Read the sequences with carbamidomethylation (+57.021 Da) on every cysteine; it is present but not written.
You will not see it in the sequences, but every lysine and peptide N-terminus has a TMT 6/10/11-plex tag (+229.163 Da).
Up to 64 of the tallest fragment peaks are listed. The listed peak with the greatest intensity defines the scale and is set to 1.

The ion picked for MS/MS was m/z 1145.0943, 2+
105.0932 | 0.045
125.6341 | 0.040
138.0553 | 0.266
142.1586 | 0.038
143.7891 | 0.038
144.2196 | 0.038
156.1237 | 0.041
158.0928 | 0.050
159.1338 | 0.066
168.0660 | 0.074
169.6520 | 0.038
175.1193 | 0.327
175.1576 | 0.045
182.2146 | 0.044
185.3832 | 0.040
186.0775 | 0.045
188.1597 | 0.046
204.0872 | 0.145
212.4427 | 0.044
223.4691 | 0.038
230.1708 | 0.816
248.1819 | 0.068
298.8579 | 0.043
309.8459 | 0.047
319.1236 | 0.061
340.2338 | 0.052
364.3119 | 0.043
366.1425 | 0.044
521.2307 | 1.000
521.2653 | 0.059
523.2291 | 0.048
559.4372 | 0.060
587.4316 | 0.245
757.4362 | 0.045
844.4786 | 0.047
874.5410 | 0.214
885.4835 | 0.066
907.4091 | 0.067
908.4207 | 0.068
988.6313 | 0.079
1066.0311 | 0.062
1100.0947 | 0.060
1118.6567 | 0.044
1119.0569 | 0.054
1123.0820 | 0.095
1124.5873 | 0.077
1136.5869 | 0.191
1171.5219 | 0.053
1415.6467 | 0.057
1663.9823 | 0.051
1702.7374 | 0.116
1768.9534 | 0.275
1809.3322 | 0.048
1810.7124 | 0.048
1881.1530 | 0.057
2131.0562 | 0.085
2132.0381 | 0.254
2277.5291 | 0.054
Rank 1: KGTEIMYTGTIDCWR (prob. 90%)
PTMs: only the fixed ones | Chemical formula: C95[13C]8H163N23[15N]2O29S2 | Monoisotopic mass: 2288.1699 Da | Precursor mass error: +1.8 ppm | Cleavages seen: 6 of 14 | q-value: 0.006 | Source protein: ADP/ATP translocase (SLC25A5, I3J3U8) | Species: Oreochromis niloticus | Precursor neutral mass: 2288.174 Da | Residues the ladder does not order: G2-E4, I5-M6, Y7-T8, G9-D12, C13-W14
Interpreted peaks: y1-NH3 (158.09), y1 (175.12), intact tag (230.17), y3 (521.23), a1 (559.44), b1 (587.43), b4 (874.54), y7 (907.41), y7 M+1 (908.42), b6 (1118.66), prec-NH3^2 (1136.59), y9 (1171.52), y11 (1415.65), b12 (1768.95)

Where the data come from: Sample source (organism): Oreochromis niloticus niloticus. The sample: fraction: 5. Digestion enzyme: trypsin. Note that the data were acquired on Q Exactive with HCD fragmentation.